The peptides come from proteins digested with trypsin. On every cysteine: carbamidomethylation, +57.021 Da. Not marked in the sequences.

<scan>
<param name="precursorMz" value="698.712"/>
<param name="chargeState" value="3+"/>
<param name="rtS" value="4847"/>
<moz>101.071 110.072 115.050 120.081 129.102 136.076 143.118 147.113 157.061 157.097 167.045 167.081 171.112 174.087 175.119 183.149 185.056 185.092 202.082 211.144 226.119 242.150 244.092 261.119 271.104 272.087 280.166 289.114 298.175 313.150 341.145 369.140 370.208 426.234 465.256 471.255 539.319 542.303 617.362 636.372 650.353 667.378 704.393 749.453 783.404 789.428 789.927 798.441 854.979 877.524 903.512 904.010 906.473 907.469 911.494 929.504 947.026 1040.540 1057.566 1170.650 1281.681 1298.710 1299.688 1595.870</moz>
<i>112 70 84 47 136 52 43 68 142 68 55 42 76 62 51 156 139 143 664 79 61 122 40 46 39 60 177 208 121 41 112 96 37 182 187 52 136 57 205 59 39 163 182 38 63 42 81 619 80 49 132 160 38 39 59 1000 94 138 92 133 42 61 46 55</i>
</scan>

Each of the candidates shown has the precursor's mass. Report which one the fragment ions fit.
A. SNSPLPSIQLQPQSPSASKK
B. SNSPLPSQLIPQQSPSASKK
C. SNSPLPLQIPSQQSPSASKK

A, SNSPLPSIQLQPQSPSASKK. Match counts for b and y ions: 15 for A, 12 for B and 10 for C.

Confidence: 99%
Marked peaks:
m/z 147.113: y1
m/z 617.362: y6
m/z 704.393: y7
m/z 929.504: y9
m/z 465.256: y9^2
m/z 1057.566: y10
m/z 1170.650: y11
m/z 1298.710: y12
m/z 1595.870: y15
m/z 798.441: y15^2
m/z 854.979: y16^2
m/z 903.512: y17^2
m/z 947.026: y18^2
m/z 202.082: b2
m/z 289.114: b3
m/z 129.102: y1-H2O
m/z 911.494: y9-H2O
m/z 1040.540: y10-NH3
m/z 1281.681: y12-NH3
m/z 789.927: y15-NH3^2
m/z 185.056: b2-NH3
m/z 271.104: b3-H2O
m/z 272.087: b3-NH3
m/z 369.140: b4-NH3
m/z 906.473: b9-H2O
m/z 174.087: a2
m/z 261.119: a3
m/z 157.097: internal-SP-CO
m/z 167.081: internal-SP-H2O
m/z 183.149: internal-PL-CO
m/z 185.092: internal-SP
m/z 211.144: internal-PL
m/z 226.119: internal-QP
m/z 242.150: internal-IQ
m/z 280.166: internal-SPL-H2O
m/z 298.175: internal-SPL
m/z 313.150: internal-PQS
m/z 370.208: internal-QLQ
m/z 426.234: internal-PSIQ
m/z 471.255: internal-PSASK
m/z 539.319: internal-PSIQL
m/z 636.372: internal-PLPSIQ
m/z 667.378: internal-PSIQLQ
m/z 101.071: Imm-Q
m/z 904.010: y17^2 isotope
m/z 907.469: b9-H2O isotope